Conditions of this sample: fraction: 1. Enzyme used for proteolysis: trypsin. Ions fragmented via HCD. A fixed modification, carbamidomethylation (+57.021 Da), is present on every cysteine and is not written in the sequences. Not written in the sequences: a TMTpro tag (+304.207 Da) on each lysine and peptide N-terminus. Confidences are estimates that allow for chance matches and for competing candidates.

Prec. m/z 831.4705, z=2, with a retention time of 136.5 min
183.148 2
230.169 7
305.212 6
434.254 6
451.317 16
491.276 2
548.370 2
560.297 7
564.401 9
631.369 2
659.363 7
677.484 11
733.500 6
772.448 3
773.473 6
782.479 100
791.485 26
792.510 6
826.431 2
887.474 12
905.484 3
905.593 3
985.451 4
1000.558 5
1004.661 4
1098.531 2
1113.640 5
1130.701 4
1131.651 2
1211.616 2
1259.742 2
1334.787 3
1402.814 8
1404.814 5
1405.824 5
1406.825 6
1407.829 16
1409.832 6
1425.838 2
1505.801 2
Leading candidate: EGS[Phospho]VLDILK
Reliability: high
Elemental formula: C59[13C]14H127N12[15N]4O24P; Backbone bonds with an ion: 8 of 8
Assigned peaks: 305.212 [intact tag] | 434.254 [b1] | 451.317 [y1] | 491.276 [b2] | 560.297 [b3-98] | 564.401 [y2] | 659.363 [b4-98] | 677.484 [y3] | 772.448 [b5-98] | 782.479 [precursor-98^2+] | 792.510 [y4] | 887.474 [b6-98] | 905.593 [y5] | 985.451 [b6] | 1000.558 [b7-98] | 1004.661 [y6] | 1098.531 [b7] | 1113.640 [b8-98] | 1130.701 [y8-98] | 1211.616 [b8]